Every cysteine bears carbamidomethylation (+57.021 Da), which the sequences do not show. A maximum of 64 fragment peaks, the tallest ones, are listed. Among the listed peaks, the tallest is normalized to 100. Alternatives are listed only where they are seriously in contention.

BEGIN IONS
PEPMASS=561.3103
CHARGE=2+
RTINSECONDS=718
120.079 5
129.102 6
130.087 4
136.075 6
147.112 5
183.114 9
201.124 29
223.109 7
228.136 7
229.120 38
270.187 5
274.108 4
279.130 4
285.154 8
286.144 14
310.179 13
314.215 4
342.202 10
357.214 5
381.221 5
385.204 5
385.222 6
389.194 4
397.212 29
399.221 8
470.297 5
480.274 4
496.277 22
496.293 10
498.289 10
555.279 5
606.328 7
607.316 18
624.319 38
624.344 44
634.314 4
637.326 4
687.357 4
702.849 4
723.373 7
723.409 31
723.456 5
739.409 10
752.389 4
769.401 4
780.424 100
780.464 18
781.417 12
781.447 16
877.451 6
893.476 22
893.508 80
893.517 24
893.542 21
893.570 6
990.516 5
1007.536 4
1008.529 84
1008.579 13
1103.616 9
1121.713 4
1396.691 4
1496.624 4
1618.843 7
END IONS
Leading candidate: LDLGVQVSYK - 0.90
Modifications: none
Molecular formula: C51H84N12O16
Calculated mass: 1120.6128 Da
Error: -6.0 ppm
Bond coverage: 9 of 9
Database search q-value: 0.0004
Precursor neutral mass: 1120.606 Da
Matched peaks: 129.102: y1-H2O+; 130.087: y1-NH3+; 136.075: immonium Y; 147.112: y1+; 201.124: a2+; 228.136: int VQ; 229.120: b2+; 285.154: int GVQ; 310.179: y2+; 342.202: b3+; 381.221: b4-H2O+; 397.212: y3+; 399.221: b4+; 470.297: a5+; 480.274: b5-H2O+; 496.277: y4+; 498.289: b5+; 606.328: y5-H2O+; 607.316: y5-NH3+; 624.344: y5+; 723.409: y6+; 780.424: y7+; 893.508: y8+; 990.516: y9-H2O+; 1008.529: y9+

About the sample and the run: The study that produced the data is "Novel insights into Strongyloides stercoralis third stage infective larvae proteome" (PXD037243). Sample species: Strongyloides stercoralis. Sample conditions: material: infective third-stage larvae (iL3); time: 3 days agar plate culture; extract: RapiGest SF in TEAB lysate, tryptic digest. For digestion, trypsin was used. Data were collected on TripleTOF 5600.